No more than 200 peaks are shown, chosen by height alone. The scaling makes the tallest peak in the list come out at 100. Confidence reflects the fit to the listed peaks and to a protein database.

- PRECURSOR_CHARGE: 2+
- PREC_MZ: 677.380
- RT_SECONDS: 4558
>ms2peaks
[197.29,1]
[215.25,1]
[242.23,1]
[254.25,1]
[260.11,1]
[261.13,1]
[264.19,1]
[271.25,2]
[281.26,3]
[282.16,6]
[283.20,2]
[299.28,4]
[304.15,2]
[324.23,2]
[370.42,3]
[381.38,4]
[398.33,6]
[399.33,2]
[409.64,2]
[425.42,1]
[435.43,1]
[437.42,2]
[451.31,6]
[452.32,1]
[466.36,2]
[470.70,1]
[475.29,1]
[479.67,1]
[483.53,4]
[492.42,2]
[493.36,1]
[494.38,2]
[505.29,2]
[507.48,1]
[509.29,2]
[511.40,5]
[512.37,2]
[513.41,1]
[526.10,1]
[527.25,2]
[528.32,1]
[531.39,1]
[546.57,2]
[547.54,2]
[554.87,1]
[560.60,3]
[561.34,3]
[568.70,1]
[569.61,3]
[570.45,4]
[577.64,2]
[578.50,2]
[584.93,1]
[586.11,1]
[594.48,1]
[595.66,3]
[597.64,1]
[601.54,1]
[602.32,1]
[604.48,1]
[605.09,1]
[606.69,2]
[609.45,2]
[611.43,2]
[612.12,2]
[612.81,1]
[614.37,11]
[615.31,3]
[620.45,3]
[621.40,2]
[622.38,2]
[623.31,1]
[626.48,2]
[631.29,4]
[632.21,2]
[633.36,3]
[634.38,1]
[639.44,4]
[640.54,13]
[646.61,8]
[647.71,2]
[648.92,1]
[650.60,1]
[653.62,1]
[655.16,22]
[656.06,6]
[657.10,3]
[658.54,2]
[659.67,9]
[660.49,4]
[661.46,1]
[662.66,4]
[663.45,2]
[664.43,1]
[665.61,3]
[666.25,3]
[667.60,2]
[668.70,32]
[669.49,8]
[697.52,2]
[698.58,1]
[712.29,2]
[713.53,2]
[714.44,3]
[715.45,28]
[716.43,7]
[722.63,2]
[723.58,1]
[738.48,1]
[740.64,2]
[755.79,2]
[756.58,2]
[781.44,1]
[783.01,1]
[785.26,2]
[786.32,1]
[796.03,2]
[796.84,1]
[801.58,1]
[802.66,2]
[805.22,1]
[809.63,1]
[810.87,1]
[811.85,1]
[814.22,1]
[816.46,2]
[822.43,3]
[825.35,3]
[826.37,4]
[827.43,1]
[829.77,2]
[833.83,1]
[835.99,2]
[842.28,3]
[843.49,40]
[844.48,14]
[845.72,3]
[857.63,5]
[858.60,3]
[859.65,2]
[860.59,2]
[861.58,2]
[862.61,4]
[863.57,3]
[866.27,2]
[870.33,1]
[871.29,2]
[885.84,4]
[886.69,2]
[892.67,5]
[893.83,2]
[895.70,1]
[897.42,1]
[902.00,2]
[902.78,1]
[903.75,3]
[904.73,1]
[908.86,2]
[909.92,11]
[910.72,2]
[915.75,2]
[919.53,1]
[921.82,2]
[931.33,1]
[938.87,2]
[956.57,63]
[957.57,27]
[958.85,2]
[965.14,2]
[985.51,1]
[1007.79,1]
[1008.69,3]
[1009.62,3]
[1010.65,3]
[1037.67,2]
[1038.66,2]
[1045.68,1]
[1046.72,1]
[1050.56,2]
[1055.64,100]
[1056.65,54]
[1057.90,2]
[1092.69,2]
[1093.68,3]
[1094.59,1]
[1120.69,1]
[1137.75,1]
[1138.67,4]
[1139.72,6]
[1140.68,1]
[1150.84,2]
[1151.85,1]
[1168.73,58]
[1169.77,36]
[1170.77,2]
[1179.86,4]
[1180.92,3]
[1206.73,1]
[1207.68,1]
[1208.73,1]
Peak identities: 451.31 is y3 +FER, 614.37 is y4 +Y, 715.45 is y5 +T, 843.49 is y6 +Q, 956.57 is y7 +I, 1055.64 is y8 +V, 1168.73 is y9 +L, 299.28 is b2 +(+57.02)-KL, 398.33 is b3 +V, 511.40 is b4 +I, 639.44 is b5 +Q, 903.75 is b7 +TY, 1179.86 is b9 +FE, 281.26 is b2-H2O, 282.16 is b2-NH3, 381.38 is b3-NH3, 622.38 is b5-NH3, 370.42 is a3, 483.53 is a4, 668.70 is precursor-H2O^2+, 399.33 is b3 isotope, 452.32 is y3 isotope, 615.31 is y4 isotope, 623.31 is b5-NH3 isotope, 716.43 is y5 isotope, 844.48 is y6 isotope, 904.73 is b7 isotope, 957.57 is y7 isotope, 1056.65 is y8 isotope, 1169.77 is y9 isotope, 1180.92 is b9 isotope
Putative peptide: (+57.02)-KLVIQTYFER
Estimated confidence: 0.55
Other contenders: K(+57.02)LVIQTYFER (prob. 0.30)
The peaks do not settle the modification site.
Source protein: 5-methyltetrahydropteroyltriglutamate--homocysteine methyltransferase (metE, A6QE38)

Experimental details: Sample organism: Staphylococcus aureus subsp. aureus str. Newman. The sample was digested using trypsin. Fragmentation used: CID. Fragment masses are of low resolution, good to about 0.5 m/z.